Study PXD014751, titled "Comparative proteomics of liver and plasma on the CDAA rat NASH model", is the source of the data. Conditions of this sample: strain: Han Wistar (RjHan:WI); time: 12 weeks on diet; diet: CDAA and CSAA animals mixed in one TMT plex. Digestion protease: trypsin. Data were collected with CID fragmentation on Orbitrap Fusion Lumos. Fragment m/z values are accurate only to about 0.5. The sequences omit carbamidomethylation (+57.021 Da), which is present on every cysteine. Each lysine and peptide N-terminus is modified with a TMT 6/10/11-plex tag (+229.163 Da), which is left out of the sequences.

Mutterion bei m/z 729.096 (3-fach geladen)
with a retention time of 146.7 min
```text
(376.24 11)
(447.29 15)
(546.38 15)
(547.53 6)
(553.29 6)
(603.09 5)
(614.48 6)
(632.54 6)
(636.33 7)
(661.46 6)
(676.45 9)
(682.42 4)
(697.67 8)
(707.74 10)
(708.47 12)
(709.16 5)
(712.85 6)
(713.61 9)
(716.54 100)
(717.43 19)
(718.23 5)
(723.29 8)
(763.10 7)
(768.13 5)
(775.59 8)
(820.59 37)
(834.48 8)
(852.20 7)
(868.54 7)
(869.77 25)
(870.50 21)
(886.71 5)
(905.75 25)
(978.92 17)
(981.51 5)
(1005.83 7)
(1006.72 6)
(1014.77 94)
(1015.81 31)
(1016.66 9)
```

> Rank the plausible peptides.
GYGEVVFVSKDVAK (99%)

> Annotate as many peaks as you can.
y1 376.24
y2 447.29
y3 546.38
y3 13C 547.53
y7²⁺ 603.09
b4 636.33
y4 661.46
y8²⁺ 676.45
p-H2O³⁺ 723.29
b10²⁺ 763.10
y10²⁺ 775.59
b11²⁺ 820.59
b6 834.48
y12²⁺ 868.54
b13²⁺ 905.75
b7 981.51

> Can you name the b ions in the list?
b4, b6, b7, b10, b11 and b13.

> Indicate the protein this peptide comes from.
Ketohexokinase (Khk, Q02974), residues 184 to 197; it is shared, with other genes numbering 1.

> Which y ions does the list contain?
y1, y2, y3, y4, y7, y8, y10 and y12.